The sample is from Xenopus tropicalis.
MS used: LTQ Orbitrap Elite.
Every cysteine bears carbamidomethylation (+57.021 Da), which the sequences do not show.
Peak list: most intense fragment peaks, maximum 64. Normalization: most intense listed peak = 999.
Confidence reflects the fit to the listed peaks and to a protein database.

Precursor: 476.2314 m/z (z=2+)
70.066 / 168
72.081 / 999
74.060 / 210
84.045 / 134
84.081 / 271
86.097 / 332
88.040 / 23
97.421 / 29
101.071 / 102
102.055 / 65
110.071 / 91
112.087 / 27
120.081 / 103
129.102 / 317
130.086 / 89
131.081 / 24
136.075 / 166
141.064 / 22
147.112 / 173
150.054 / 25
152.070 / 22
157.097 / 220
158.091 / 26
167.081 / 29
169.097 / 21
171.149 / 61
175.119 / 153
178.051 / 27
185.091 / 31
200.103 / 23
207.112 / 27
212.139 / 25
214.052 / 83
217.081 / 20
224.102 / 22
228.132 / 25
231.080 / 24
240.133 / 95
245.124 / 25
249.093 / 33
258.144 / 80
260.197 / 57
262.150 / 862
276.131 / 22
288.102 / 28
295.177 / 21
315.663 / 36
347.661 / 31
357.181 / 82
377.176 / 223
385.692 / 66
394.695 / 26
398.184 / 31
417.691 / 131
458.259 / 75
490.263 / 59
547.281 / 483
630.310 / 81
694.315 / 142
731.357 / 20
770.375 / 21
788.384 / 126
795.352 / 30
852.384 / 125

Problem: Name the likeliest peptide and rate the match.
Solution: VGTM(+15.99)GIN(+0.98)SR
Certainty: secure, 99%

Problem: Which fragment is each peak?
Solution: y1 = 175.119, y2 = 262.150, y3 = 377.176, y4 = 490.263, y5 = 547.281, y6 = 694.315, y6(2+) = 347.661, y7(2+) = 398.184, y8 = 852.384, b2 = 157.097, b3 = 258.144, y1-NH3 = 158.091, y2-NH3 = 245.124, y6-CH4SO = 630.310, y6-CH4SO(2+) = 315.663, y7-CH4SO = 731.357, y8-CH4SO = 788.384, y8-H2O(2+) = 417.691, b3-H2O = 240.133, a2 = 129.102, int. TM(+15.99)-H2O = 231.080, int. TM(+15.99) = 249.093, immonium V = 72.081, immonium T = 74.060, immonium L/I = 86.097, immonium R-NH3 = 112.087